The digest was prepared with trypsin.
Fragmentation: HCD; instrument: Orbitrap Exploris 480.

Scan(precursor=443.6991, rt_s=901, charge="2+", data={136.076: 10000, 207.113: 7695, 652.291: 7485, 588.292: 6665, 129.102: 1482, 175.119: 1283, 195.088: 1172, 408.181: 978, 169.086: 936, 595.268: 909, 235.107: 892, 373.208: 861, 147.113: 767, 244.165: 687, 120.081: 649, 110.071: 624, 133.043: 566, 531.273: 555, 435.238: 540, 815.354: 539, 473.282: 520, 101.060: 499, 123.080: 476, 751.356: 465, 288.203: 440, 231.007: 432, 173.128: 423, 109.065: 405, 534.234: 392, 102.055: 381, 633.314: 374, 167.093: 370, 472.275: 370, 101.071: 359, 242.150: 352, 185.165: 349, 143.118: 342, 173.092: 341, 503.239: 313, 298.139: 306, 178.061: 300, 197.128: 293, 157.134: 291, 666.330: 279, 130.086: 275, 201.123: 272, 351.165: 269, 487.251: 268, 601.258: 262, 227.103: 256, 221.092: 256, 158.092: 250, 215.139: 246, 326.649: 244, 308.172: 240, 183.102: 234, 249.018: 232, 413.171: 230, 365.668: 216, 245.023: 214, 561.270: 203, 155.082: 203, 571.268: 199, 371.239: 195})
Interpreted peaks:
mz,ion
175.12,y1+
288.20,y2+
435.24,y3+
595.27,y4+
298.14,y4++
652.29,y5+
326.65,y5++
815.35,y6+
408.18,y6++
235.11,b2+
158.09,y1-NH3+
371.24,y3-CH4SO+
531.27,y4-CH4SO+
588.29,y5-CH4SO+
751.36,y6-CH4SO+
207.11,a2+
221.09,internal YG
133.04,C(cam) immonium
136.08,Y immonium
Interpretation: AYGC[Carbamidomethyl]M[Oxidation]LR
Estimated probability: 0.99
Close rivals: none found
Modifications: carbamidomethylation on C4 and oxidation on M5; Monoisotopic mass: 885.3837 Da; Error: -0.1 ppm; Share of listed intensity explained: 68%; Measured neutral mass: 885.384 Da; Termini: one end was not made by the enzyme